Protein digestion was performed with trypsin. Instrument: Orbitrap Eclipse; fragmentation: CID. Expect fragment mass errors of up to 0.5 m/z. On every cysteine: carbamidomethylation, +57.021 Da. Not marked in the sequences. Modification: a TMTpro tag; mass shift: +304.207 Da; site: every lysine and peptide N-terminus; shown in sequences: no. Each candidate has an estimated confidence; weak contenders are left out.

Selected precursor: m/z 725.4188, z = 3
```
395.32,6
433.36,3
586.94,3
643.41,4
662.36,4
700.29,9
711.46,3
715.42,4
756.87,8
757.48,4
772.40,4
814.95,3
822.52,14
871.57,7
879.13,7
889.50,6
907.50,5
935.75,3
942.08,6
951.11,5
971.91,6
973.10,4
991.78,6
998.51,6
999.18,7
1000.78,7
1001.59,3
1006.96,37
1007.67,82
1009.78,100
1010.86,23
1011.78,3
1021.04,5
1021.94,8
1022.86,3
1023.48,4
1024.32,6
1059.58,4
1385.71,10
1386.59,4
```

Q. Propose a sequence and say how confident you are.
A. QISRPSAAGINLMIGSVR
Probability: 0.99

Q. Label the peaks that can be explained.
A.
- y6, 662.36
- y8 +NL, 889.50
- y10 +GI, 1059.58
- y14, 1385.71
- y16^2 +SR, 814.95
- b1 +Q, 433.36
- b4^2 +ISR, 395.32
- b9^2, 586.94
- b10^2 +I, 643.41
- b11^2 +N, 700.29
- b12^2 +L, 756.87
- b13^2 +M, 822.52
- b14^2 +I, 879.13
- b15^2 +G, 907.50
- b16^2 +S, 951.11
- b17^2 +V, 1000.78
- b4-17, 772.40
- b16-18^2, 942.08
- y14 isotope, 1386.59